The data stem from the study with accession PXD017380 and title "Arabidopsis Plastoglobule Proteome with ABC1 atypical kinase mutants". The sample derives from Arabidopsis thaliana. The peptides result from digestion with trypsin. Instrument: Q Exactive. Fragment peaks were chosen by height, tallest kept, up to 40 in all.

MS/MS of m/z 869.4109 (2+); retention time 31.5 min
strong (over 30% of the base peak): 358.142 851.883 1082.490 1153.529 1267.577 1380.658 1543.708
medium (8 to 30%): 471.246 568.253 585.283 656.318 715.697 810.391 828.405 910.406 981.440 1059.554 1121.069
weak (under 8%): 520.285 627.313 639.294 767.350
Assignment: GHYLNATAGTCEEMIK, tentative; else GHYLNATAGTCEEMLK, tentative
The sequence fits with Ile and with Leu.
Matched peaks for the first candidate:
- y4, 520.285
- y8, 910.406
- y9, 981.440
- y10, 1082.490
- y11, 1153.529
- y12, 1267.577
- y13, 1380.658
- y14, 1543.708
- b5, 585.283
- b6, 656.318
- b8, 828.405
- b5-NH3, 568.253
- b6-NH3, 639.294
- b8-H2O, 810.391